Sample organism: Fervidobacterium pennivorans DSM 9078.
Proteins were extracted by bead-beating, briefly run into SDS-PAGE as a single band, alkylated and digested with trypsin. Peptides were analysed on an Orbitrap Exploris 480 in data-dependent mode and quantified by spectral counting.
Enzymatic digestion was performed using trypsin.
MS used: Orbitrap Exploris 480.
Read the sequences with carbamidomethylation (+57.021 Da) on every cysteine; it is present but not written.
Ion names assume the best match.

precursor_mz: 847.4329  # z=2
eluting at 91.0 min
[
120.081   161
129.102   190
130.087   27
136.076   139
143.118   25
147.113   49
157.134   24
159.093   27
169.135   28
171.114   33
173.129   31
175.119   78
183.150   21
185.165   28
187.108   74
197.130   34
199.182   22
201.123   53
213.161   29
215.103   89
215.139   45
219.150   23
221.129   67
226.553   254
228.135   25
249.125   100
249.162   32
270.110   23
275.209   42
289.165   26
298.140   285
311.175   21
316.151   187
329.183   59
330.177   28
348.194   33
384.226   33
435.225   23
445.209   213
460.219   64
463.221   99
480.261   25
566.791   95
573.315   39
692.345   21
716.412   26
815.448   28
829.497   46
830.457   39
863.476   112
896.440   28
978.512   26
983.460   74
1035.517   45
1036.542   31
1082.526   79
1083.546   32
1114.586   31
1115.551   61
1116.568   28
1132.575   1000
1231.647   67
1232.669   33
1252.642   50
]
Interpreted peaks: 175.119 = y1; 289.165 = y2; 716.412 = y6; 863.476 = y7; 978.512 = y8; 1035.517 = y9; 1132.575 = y10; 566.791 = y10 2+; 1231.647 = y11; 215.103 = b2; 316.151 = b3; 463.221 = b4; 1115.551 = y10-NH3; 298.140 = b3-H2O; 445.209 = b4-H2O; 187.108 = a2; 435.225 = a4; 169.135 = internal-VP-CO; 173.129 = internal-VT-CO; 185.165 = internal-LV-CO; 197.130 = internal-VP; 201.123 = internal-VT; 213.161 = internal-LV; 215.139 = internal-TL; 221.129 = internal-TF-CO; 249.125 = internal-TF; 270.110 = internal-PGD; 329.183 = internal-NTL; 348.194 = internal-VTF; 120.081 = imm. F
Proposed sequence: DVTFVPGDFNTLVNR
Match confidence: 0.99
Chemical formula: C76H116N20O24
Calculated monoisotopic mass: 1692.8471 Da
Precursor error: +2.4 ppm
Explained intensity: 66%
Bond coverage: 10 of 14
Protein: ABC-type dipeptide transport system, periplasmic component (Ferpe_1837, H9UEE5)
Protein positions: 432-446
Protein's organism: Fervidobacterium pennivorans
Observed mass: 1692.851 Da
Peptide ends: one end was not made by the enzyme